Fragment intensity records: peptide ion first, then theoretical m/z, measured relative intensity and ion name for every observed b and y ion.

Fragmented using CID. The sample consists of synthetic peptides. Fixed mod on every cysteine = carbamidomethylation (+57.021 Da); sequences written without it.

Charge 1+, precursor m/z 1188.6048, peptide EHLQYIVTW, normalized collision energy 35
380.193 2 b3
405.213 3 y3
508.251 5 b4
518.297 1 y4
671.315 21 b5
681.361 2 y5
784.399 63 b6
809.419 4 y6
883.467 100 b7
922.503 4 y7
984.515 67 b8
1059.562 2 y8

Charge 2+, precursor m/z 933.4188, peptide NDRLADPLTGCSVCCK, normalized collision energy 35
307.143 1 y2
386.178 2 b3
467.174 4 y3
486.191 1 y8++
498.759 1 b9++
499.262 1 b4
527.270 1 b10++
566.242 1 y4
570.299 3 b5
591.259 1 y10++
607.285 1 b11++
648.773 1 y11++
650.801 1 b12++
653.275 2 y5
684.291 1 y12++
685.326 100 b6
700.335 1 b13++
780.351 1 b14++
782.379 1 b7
813.305 1 y6
818.884 17 y14++
860.366 1 b15++
870.327 7 y7
876.397 1 y15++
895.463 4 b8
971.374 5 y8
996.511 3 b9
1053.532 2 b10
1084.458 1 y9
1181.511 100 y10
1213.563 2 b11
1296.538 3 y11
1300.595 1 b12
1367.575 1 y12
1399.663 4 b13
1480.659 1 y13
1559.694 1 b14
1719.725 1 b15

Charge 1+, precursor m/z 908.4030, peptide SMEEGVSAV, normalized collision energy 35
276.155 1 y3
348.122 2 b3
375.224 1 y4
432.245 4 y5
477.165 4 b4
534.186 6 b5
561.288 11 y6
633.255 61 b6
690.330 9 y7
720.287 30 b7
791.324 100 b8
821.371 1 y8

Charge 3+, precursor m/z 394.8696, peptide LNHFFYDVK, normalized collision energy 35
147.113 5 y1
181.108 1 y3++
183.100 2 b3++
228.134 7 b2
246.181 58 y2
256.634 1 b4++
262.639 4 y4++
330.169 4 b5++
336.174 1 y5++
361.208 8 y3
365.193 4 b3
409.708 2 y6++
411.700 2 b6++
469.214 100 b7++
478.237 3 y7++
512.262 3 b4
518.748 1 b8++
524.271 19 y4
535.259 58 y8++
659.330 8 b5
671.340 2 y5
818.408 1 y6
822.393 1 b6
937.420 1 b7
955.467 1 y7

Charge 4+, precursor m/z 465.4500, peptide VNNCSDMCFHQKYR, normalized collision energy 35
156.097 1 y3+++
175.119 1 y1
214.119 11 b2
233.642 2 y3++
244.470 1 y5+++
293.493 1 y6+++
297.672 2 y4++
328.162 10 b3
338.182 2 y2
346.836 5 y7+++
366.201 4 y5++
390.516 46 y8+++
428.859 7 y9+++
439.735 34 y6++
488.192 12 b4
511.213 14 y11+++
519.751 57 y7++
549.227 100 y12+++
562.227 2 b13+++
575.224 2 b5
585.271 90 y8++
587.241 59 y13+++
594.336 1 y4
633.228 4 b10++
642.784 62 y9++
686.300 27 y10++
690.251 22 b6
731.395 1 y5
761.305 1 b12++
766.316 7 y11++
821.292 1 b7
823.337 1 y12++
878.463 1 y6

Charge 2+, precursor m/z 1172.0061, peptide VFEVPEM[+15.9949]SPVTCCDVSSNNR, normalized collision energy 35
376.187 2 b3
403.205 1 y3
475.255 2 b4
490.237 2 y4
572.308 1 b5
577.269 8 y5
676.337 4 y6
701.350 1 b6
748.317 1 y13++
791.364 2 y7
848.386 2 b7
886.356 1 y15++
934.882 100 y16++
935.418 100 b8
951.395 4 y8
984.416 25 y17++
1032.471 1 b9
1048.938 3 y18++
1111.426 5 y9
1122.472 1 y19++
1131.539 8 b10
1212.473 13 y10
1232.587 1 b11
1311.542 1 y11
1392.617 2 b12
1408.594 9 y12
1495.626 6 y13
1552.648 1 b13
1642.662 2 y14
1667.675 1 b14
1766.743 4 b15
1771.704 1 y15
1853.775 1 b16
1868.757 15 y16
1940.807 1 b17
1967.826 1 y17

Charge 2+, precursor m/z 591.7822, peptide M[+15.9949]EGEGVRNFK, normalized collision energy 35
277.085 23 b2
294.181 9 y2
332.200 1 y5++
334.107 10 b3
360.711 8 y6++
388.174 2 b7++
408.224 11 y3
425.233 3 y7++
445.195 15 b8++
453.743 100 y8++
463.149 23 b4
518.729 20 b9++
520.171 10 b5
564.325 44 y4
619.239 4 b6
663.394 10 y5
720.415 88 y6
775.340 16 b7
849.458 17 y7
889.383 33 b8
906.479 74 y8
1035.522 11 y9
1036.452 49 b9

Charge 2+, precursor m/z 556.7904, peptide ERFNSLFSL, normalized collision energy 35
219.134 59 y2
286.151 3 b2
366.202 30 y3
374.193 2 b6++
433.219 1 b3
447.727 9 b7++
479.286 6 y4
491.243 57 b8++
566.318 3 y5
634.294 7 b5
680.361 1 y6
747.378 52 b6
827.430 5 y7
894.447 100 b7
981.479 18 b8
983.531 1 y8